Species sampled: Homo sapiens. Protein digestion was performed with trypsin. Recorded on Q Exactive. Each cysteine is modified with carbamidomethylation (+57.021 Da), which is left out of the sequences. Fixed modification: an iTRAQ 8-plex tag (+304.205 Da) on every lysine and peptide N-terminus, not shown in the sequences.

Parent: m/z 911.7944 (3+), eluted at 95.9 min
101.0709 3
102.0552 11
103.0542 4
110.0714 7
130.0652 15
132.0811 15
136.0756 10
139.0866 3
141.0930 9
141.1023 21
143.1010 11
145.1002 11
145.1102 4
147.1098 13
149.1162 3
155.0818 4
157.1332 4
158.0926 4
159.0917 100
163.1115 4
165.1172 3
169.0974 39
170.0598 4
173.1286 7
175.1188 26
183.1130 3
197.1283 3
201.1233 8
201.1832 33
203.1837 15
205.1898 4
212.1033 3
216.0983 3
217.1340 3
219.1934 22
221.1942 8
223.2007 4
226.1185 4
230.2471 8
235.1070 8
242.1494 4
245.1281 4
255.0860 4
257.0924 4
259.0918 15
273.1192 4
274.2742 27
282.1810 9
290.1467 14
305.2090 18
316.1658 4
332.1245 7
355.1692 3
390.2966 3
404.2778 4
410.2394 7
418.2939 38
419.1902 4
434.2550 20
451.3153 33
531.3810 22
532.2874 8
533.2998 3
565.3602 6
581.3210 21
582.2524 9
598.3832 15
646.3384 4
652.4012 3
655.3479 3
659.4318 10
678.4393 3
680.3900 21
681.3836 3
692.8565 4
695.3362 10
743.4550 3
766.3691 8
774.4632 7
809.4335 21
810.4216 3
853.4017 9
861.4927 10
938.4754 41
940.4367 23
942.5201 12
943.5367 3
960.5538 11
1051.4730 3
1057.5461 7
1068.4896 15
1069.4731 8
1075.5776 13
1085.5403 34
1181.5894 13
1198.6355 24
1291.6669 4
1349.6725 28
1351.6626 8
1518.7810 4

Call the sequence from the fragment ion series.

The precursor sits at m/z 911.7944 with charge 3+, so the neutral mass is 2732.361 Da.

Stepping through the y ions from the C-terminus, beginning from water plus a proton (19.018):
y1 175.1188: +156.1010 = R
y2 290.1467: +115.0279 = D
y3 419.1902: +129.0435 = E
y4 582.2524: +163.0622 = Y
y5 695.3362: +113.0838 = L/I
y6 766.3691: +71.0329 = A
y7 853.4017: +87.0326 = S
y8 940.4367: +87.0350 = S
y9 1068.4896: +128.0529 = Q
y10 1181.5894: +113.0998 = L/I
y12 1349.6725: +168.0831 = a mass that would fit A + P
Between the last y ion and the whole peptide (MH+): 1383.70 = an open gap

Beginning at a proton (1.007), read the b ions from the N-terminus:
b1 434.2550: +433.2477 = E with the terminal +304.21
b2 581.3210: +147.0660 = F
b3 680.3900: +99.0690 = V
b4 809.4335: +129.0435 = E
b5 938.4754: +129.0419 = E
b6 1085.5403: +147.0649 = F
b7 1198.6355: +113.0952 = L/I

The complement of y 1349.6725 lies 186.07 from b 1198.6355: W

Sequence with mass gaps: EFVEEFLW[168.0831]LQSSALYEDR. L is written for L/I.

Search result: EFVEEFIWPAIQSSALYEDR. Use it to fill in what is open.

- PA: calculated 168.090, observed 168.0831
Peptide mass: 2732.364 Da (calculated).

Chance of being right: 99%
Peak identities: y1 at 175.1188, y2 at 290.1467, y3 at 419.1902, y4 at 582.2524, y5 at 695.3362, y6 at 766.3691, y7 at 853.4017, y8 at 940.4367, y9 at 1068.4896, y10 at 1181.5894, y12 at 1349.6725, b1 at 434.2550, b2 at 581.3210, b3 at 680.3900, b4 at 809.4335, b5 at 938.4754, b6 at 1085.5403, b7 at 1198.6355, y1-17 at 158.0926, y2-17 at 273.1192, y9-17 at 1051.4730, a3 at 652.4012, a6 at 1057.5461, int PA-28 at 141.1023, int PA at 169.0974, int QS at 216.0983, int IQ at 242.1494, int EE at 259.0918, int PAI at 282.1810, int PAIQ at 410.2394, immonium Q at 101.0709, immonium E at 102.0552, immonium Y at 136.0756, immonium W at 159.0917